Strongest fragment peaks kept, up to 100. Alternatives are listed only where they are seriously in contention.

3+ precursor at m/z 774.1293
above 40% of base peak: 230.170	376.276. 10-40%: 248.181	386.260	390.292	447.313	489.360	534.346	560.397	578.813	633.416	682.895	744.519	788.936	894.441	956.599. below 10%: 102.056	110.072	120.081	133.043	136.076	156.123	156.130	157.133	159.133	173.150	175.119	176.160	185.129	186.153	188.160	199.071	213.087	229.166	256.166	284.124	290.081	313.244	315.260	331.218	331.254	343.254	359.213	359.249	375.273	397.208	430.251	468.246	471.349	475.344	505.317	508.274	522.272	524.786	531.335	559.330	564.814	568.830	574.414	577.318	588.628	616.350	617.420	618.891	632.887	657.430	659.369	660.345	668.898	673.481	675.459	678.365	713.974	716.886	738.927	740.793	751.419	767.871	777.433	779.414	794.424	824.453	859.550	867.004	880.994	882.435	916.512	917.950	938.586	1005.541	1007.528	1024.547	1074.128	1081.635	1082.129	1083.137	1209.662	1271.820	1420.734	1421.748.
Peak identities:
ion	m/z
y1	376.276
y2	489.360
y3	560.397
y4	673.481
y5	744.519
y6	859.550
y7	956.599
y8^2	657.430
y9^2	713.974
b1	331.218
b2	559.330
b3	616.350
b4	779.414
b5	894.441
b6	1007.528
b7^2	682.895
b9^2	788.936
b10^2	824.453
b11^2	880.994
b12^2	916.512
y1-NH3	359.249
y2-H2O	471.349
y7-H2O	938.586
a2	531.335
a4	751.419
AIA internal	256.166
PDA internal	284.124
PDAI internal	397.208
PDAIA internal	468.246
Imm-Y	136.076
cleaved tag	230.170
Candidate sequences:
#1 (tmt)-TK(succ)GYDLK(tmt)PDAIAIK(tmt), 90%
Explained intensity: 56%
Cleavages seen: 13 of 13
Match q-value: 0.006
Neutral mass: 2319.366 Da
Residues the ladder does not order: none

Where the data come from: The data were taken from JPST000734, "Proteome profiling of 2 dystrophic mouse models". organism=Mus musculus. Protease: trypsin. Tandem mass spectra were obtained on Q Exactive by means of HCD fragmentation.